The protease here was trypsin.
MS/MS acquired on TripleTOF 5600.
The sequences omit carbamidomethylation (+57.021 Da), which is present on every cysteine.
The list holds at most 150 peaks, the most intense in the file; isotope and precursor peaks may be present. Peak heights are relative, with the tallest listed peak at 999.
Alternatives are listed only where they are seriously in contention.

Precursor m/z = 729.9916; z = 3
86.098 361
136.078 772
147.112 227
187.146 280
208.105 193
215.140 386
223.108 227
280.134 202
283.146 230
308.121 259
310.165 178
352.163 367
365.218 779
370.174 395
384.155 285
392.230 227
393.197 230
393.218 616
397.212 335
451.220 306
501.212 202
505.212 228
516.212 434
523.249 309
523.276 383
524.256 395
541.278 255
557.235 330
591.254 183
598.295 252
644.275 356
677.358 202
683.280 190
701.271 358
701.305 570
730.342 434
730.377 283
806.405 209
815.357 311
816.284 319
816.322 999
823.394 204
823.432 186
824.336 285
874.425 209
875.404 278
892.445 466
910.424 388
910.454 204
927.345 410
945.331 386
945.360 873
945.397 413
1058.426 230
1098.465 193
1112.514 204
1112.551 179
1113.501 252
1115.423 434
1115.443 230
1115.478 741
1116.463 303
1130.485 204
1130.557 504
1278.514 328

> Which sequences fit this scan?
QPAIMPGQSYGLEDGSCSYK
Certainty: 0.99

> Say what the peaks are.
  816.322 y(7)
  945.360 y(8)
  136.078 immonium Y
  1115.478 y(10)
  393.218 b(4)-NH3
  701.305 y(6)
  892.445 b(9)-H2O
  927.345 y(8)-H2O
  524.256 b(5)-NH3
  523.276 b(5)-H2O
  86.098 immonium L/I
  644.275 y(5)
  397.212 y(3)
  557.235 y(4)
  1278.514 y(11)
  815.357 y(15)-H2O²⁺
  824.336 y(15)²⁺
  308.121 int. SYG
  541.278 b(5)
  1113.501 b(11)-NH3
  1058.426 y(9)
  147.112 y(1)
  392.230 b(4)-H2O
  823.394 b(8)
  910.454 b(9)
  1112.514 b(11)-H2O
  280.134 b(3)-NH3
  208.105 b(2)-H2O
  683.280 y(12)²⁺